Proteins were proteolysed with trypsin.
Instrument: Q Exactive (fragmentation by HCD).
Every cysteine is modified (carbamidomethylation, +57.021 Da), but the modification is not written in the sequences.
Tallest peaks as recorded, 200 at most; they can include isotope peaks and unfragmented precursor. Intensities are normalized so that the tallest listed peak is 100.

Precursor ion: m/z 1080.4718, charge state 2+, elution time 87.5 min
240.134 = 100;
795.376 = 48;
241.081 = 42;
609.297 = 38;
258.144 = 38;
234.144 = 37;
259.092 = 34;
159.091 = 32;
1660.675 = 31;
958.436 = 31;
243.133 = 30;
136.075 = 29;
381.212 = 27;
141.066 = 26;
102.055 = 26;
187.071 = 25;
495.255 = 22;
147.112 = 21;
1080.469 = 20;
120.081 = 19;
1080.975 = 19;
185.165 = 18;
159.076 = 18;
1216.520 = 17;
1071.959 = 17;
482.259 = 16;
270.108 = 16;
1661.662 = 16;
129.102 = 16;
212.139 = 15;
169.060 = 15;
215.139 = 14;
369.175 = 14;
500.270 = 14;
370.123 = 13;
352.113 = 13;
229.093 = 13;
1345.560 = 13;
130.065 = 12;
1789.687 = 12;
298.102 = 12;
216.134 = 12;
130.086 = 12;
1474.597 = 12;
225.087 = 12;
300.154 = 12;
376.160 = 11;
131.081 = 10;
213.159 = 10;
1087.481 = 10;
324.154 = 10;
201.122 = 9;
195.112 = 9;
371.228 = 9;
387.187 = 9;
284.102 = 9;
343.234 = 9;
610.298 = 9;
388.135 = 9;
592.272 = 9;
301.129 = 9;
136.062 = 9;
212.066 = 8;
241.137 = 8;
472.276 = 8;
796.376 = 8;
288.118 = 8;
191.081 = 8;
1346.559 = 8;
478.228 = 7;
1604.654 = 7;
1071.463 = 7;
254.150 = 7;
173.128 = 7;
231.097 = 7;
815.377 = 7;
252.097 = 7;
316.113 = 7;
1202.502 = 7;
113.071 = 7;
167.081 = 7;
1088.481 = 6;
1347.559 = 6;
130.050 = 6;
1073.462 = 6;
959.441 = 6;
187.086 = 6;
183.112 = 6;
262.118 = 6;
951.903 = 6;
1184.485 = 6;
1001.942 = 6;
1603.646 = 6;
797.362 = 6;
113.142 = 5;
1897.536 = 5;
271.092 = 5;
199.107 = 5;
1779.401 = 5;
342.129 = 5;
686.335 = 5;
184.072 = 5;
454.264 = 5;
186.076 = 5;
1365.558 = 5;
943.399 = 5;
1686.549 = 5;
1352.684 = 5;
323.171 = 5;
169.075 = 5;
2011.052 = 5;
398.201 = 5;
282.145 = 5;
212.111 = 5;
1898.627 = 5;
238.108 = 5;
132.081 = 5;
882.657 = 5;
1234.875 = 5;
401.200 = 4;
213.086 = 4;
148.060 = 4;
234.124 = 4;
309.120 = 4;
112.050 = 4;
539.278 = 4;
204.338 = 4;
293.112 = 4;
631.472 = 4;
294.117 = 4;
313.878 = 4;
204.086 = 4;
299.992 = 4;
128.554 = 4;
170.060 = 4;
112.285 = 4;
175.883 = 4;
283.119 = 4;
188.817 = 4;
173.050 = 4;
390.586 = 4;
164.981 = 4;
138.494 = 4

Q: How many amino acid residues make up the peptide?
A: Its length is 18 residues.

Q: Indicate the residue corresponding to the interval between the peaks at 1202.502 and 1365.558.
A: Here the gap is 163.056, a match for tyrosine (Y) with its residue mass of 163.063.

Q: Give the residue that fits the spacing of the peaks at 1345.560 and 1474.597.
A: Measured gap 129.037 versus residue mass 129.043: a match to glutamate (E).

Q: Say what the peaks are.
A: 147.112 -> y1 +K | 234.144 -> y2 +S | 381.212 -> y3 +F | 495.255 -> y4 +N | 609.297 -> y5 +N | 795.376 -> y6 +W | 958.436 -> y7 +Y | 1087.481 -> y8 +E | 1216.520 -> y9 +E | 1345.560 -> y10 +E | 1474.597 -> y11 +E | 1603.646 -> y12 +E | 1660.675 -> y13 +G | 951.903 -> y15²⁺ +LE | 159.076 -> b2 +GT | 258.144 -> b3 +V | 371.228 -> b4 +L | 500.270 -> b5 +E | 686.335 -> b7 +GE | 815.377 -> b8 +E | 1073.462 -> b10 +EE | 1202.502 -> b11 +E | 1365.558 -> b12 +Y | 129.102 -> y1-H2O | 130.086 -> y1-NH3 | 216.134 -> y2-H2O | 478.228 -> y4-NH3 | 592.272 -> y5-NH3 | 141.066 -> b2-H2O | 240.134 -> b3-H2O | 482.259 -> b5-H2O | 539.278 -> b6-H2O | 797.362 -> b8-H2O | 1184.485 -> b11-H2O | 131.081 -> a2 | 343.234 -> a4 | 472.276 -> a5 | 1071.463 -> parent-H2O²⁺ | 1071.959 -> parent-NH3²⁺ | 1080.469 -> parent²⁺ | 169.060 -> int(EG-H2O) | 173.128 -> int(TV-CO) | 183.112 -> int(TV-H2O) | 185.165 -> int(VL-CO) | 187.071 -> int(EG) | 201.122 -> int(TV) | 213.159 -> int(VL) | 215.139 -> int(LE-CO) | 229.093 -> int(NN) | 231.097 -> int(EE-CO) | 234.124 -> int(NF-CO) | 241.081 -> int(EE-H2O) | 243.133 -> int(LE) | 259.092 -> int(EE) | 262.118 -> int(NF) | 282.145 -> int(LEG-H2O) | 293.112 -> int(EY) | 298.102 -> int(EGE-H2O) | 300.154 -> int(LEG) | 301.129 -> int(WN) | 316.113 -> int(EGE) | 370.123 -> int(EEE-H2O) | 376.160 -> int(NNF) | 388.135 -> int(EEE) | 102.055 -> E immonium | 120.081 -> F immonium | 136.075 -> Y immonium | 159.091 -> W immonium | 241.137 -> b3-H2O iso1 | 610.298 -> y5 iso1 | 796.376 -> y6 iso1 | 959.441 -> y7 iso1 | 1080.975 -> parent²⁺ iso1 | 1088.481 -> y8 iso1 | 1346.559 -> y10 iso1 | 1347.559 -> y10 iso2 | 1604.654 -> y12 iso1

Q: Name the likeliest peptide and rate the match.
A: GTVLEGEEEEEYWNNFSK [high, 99%]

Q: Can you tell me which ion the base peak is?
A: m/z 240.134 is labelled b3-H2O, which refers to the first 3 residues (GTV), charge 1+ after loss of water.